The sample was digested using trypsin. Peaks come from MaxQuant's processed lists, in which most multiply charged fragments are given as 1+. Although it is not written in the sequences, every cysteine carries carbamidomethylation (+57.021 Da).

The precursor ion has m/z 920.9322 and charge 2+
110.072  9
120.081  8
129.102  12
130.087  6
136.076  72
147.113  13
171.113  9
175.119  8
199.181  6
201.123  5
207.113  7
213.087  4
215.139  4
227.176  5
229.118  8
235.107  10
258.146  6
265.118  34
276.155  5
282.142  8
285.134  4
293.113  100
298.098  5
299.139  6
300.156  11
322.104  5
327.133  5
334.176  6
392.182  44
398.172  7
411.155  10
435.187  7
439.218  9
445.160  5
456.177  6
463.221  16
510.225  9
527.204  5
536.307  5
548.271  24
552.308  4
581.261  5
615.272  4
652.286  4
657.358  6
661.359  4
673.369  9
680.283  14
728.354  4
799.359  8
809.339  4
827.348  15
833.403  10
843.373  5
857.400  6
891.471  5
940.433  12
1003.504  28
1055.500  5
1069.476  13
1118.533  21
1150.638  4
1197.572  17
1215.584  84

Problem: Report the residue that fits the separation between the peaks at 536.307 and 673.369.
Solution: Observed 137.062, residue mass 137.059, matched to histidine (H).

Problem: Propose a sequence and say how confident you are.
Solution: YEVAYPN[Deamidated]GICHFLEK - 99%

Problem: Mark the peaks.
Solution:
- 147.113: y1
- 276.155: y2
- 536.307: y4
- 673.369: y5
- 833.403: y6
- 1003.504: y8
- 1118.533: y9
- 1215.584: y10
- 293.113: b2
- 392.182: b3
- 463.221: b4
- 129.102: y1-H2O
- 130.087: y1-NH3
- 258.146: y2-H2O
- 1197.572: y10-H2O
- 265.118: a2
- 171.113: int(VA)
- 201.123: int(EV-CO)
- 207.113: int(AY-CO)
- 213.087: int(PN[Deamidated])
- 229.118: int(EV)
- 235.107: int(AY)
- 285.134: int(HF)
- 298.098: int(CH)
- 300.156: int(EVA)
- 334.176: int(VAY)
- 680.283: int(PN[Deamidated]GICH)
- 110.072: immonium H
- 120.081: immonium F
- 136.076: immonium Y

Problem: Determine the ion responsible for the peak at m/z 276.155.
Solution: The m/z 276.155 peak is y2, meaning the last 2 residues (EK), charge 1+.

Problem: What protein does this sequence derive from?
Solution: Mitochondrial-processing peptidase subunit alpha (LOC118262297, A0A9R0CU18, Spodoptera frugiperda), residues 108 to 122; number of other genes with the same peptide: 2.

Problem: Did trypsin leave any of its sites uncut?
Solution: There are none.